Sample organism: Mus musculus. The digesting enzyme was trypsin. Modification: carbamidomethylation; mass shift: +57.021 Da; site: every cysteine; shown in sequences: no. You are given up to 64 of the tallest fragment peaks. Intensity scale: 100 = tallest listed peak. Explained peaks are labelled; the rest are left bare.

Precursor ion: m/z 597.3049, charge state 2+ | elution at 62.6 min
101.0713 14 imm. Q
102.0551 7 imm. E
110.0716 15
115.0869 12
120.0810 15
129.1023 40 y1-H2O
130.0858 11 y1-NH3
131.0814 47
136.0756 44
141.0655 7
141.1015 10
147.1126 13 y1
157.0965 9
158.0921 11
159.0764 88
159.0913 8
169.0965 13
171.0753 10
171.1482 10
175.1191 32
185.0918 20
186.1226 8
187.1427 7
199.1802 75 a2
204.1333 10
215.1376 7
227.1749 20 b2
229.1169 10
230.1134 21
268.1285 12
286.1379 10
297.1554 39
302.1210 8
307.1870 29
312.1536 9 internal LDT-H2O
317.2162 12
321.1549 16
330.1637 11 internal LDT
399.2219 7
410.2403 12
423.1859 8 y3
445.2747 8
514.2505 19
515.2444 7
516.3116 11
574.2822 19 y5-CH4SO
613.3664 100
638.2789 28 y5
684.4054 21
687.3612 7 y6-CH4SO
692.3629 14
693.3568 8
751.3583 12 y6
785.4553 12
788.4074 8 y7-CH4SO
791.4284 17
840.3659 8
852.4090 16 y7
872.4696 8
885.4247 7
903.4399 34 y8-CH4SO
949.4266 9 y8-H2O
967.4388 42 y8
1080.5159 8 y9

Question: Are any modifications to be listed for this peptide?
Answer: Yes, specifically oxidation on M8.

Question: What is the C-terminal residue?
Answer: K, that is, lysine.

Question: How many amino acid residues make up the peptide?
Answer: Residues: 10.

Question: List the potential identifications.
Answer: LLDTLSQM[Oxidation]EK
Posterior probability: 0.99

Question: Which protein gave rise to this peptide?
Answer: Two pore calcium channel protein 1 (Tpcn1, Q9EQJ0), residues 741 to 750.